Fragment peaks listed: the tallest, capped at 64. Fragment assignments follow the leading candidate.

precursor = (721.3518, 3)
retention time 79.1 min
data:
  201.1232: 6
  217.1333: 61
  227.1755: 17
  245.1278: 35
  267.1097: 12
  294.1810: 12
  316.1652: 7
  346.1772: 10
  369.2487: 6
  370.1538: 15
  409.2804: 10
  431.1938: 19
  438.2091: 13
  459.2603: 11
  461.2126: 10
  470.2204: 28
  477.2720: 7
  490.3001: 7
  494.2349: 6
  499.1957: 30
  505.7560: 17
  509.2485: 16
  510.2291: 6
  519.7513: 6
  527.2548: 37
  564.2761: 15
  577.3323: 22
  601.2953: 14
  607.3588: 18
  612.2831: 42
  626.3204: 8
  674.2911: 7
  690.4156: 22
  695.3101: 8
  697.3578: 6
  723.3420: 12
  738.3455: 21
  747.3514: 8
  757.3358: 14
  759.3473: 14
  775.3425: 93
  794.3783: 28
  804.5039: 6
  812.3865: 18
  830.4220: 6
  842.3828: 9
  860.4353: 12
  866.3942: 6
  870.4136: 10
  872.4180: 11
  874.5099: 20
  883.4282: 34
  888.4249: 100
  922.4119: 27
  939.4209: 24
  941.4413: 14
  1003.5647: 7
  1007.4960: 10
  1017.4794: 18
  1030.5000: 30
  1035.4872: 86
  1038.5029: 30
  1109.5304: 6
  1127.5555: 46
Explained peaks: [(527.2548, "y5"), (626.3204, "y6 +V"), (697.3578, "y7 +A"), (812.3865, "y8 +D"), (883.4282, "y9 +A"), (1030.5000, "y10 +F"), (1127.5555, "y11 +P"), (564.2761, "y11²⁺"), (370.1538, "b3 +TMH"), (499.1957, "b4 +E"), (612.2831, "b5 +L"), (775.3425, "b6 +Y"), (888.4249, "b7 +L"), (1035.4872, "b8 +F"), (509.2485, "y5-H2O"), (510.2291, "y5-NH3"), (794.3783, "y8-H2O"), (866.3942, "y9-NH3"), (1109.5304, "y11-H2O"), (757.3358, "b6-H2O"), (870.4136, "b7-H2O"), (1017.4794, "b8-H2O"), (747.3514, "a6"), (860.4353, "a7"), (1007.4960, "a8"), (217.1333, "int FP-CO"), (245.1278, "int FP"), (267.1097, "int HE"), (316.1652, "int PFA"), (431.1938, "int PFAD"), (438.2091, "int VHSN"), (601.2953, "int PFADAV")]
Match: TMHELYLFPFADAVHSNVA
Probability correct: 99%
Alternatives: none
Chemical formula: C100H144N24O28S | Precursor error: +1.5 ppm | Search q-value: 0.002 | Specificity: one end was not made by the enzyme | Residues whose order the peaks leave open: T1-H3, H15-A19

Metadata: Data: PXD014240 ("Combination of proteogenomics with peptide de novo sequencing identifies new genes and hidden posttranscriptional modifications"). The biological material was derived from Sordaria macrospora. The sample: strain: R19027 (wild type); genotype: wild type; genome: PRJNA391581; material: mycelium; time: 7 days; medium: BMM liquid medium; method: trypsin digestion, pH 8. The protease used was trypsin.